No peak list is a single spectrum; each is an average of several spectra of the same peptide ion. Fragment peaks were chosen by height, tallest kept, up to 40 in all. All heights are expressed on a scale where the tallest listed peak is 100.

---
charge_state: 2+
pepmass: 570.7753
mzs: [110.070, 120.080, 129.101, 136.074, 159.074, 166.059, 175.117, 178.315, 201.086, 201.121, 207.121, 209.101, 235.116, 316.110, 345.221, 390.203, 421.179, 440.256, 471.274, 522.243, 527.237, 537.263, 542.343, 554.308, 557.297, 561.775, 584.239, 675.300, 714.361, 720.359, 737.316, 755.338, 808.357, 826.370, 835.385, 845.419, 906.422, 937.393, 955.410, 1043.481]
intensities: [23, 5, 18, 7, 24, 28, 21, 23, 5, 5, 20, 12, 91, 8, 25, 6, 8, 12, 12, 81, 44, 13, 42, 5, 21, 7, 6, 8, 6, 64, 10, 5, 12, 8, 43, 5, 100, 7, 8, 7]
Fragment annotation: [(175.117, "y1"), (345.221, "y3"), (557.297, "y5"), (720.359, "y6"), (835.385, "y7"), (906.422, "y8"), (1043.481, "y9"), (522.243, "y9++"), (235.116, "b2"), (421.179, "b4"), (584.239, "b5"), (207.121, "a2"), (209.101, "internal HA"), (110.070, "H immonium"), (136.074, "Y immonium")]
Candidate: PHADYPDAVR
Estimated probability: 99%
Close rivals: none in contention
Mods: none
Molecular formula: C50H73N15O16
Theoretical neutral mass: 1139.5360 Da
Explained intensity: 62%
From protein: Ribosomal RNA small subunit methyltransferase B (rsmB, P36929)
Taxon: Escherichia coli
Residues the ladder does not order: P6-D7, A8-V9

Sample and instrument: The analysed material came from Escherichia coli. How were the ions fragmented? By HCD.